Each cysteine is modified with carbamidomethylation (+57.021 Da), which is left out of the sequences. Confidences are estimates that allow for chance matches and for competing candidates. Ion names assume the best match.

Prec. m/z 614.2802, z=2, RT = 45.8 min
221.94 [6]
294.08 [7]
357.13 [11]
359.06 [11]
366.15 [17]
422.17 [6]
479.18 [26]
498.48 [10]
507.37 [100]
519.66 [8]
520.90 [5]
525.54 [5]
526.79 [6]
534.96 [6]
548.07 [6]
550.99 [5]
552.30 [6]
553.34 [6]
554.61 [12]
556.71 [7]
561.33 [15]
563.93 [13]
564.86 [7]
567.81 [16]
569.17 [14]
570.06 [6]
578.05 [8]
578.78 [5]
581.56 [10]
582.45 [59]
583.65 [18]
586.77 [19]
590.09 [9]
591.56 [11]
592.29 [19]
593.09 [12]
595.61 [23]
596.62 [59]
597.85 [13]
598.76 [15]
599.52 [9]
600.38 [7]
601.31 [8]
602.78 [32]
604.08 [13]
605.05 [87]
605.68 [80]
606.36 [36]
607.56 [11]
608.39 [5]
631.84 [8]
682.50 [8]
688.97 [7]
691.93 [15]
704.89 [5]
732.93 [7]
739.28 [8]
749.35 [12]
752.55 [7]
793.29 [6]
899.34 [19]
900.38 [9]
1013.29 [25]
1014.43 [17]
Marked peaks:
294.08 y2
422.17 y3
479.18 y4
507.37 y8^2
563.93 y9^2
592.29 y5
605.05 p-H2O^2
739.28 y6
749.35 b6
899.34 y7
900.38 y7 13C
1013.29 y8
1014.43 y8 13C
Hits:
  TLNCM[Oxidation]IGQM[Oxidation]K (almost certain)
PTMs: oxidation on M5 and oxidation on M9; Molecular formula: C48H86N14O17S3; Theoretical neutral mass: 1226.5458 Da; Mass error: +0.1 ppm; Matched intensity: 33%; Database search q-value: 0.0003; From protein: Exocyst complex component 5 (Exoc5, Q3TPX4); Measured neutral mass: 1226.546 Da; Order taken from the database: M9-K10

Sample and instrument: The sample was prepared from Mus musculus. Sample conditions: material: brain HA immunoprecipitate, HA-MOP gel band; genotype: HA-MOP knock-in (HA-tagged Oprm1); treatment: etonitazene; dose: 30 µg/kg i.p; time: 30 min; extract: anti-HA immunoprecipitation, in-gel tryptic digest. Digestion was done with trypsin. The mass spectrometer used was LTQ Orbitrap Velos, with CID as the fragmentation method. Fragment tolerance: 0.5 m/z.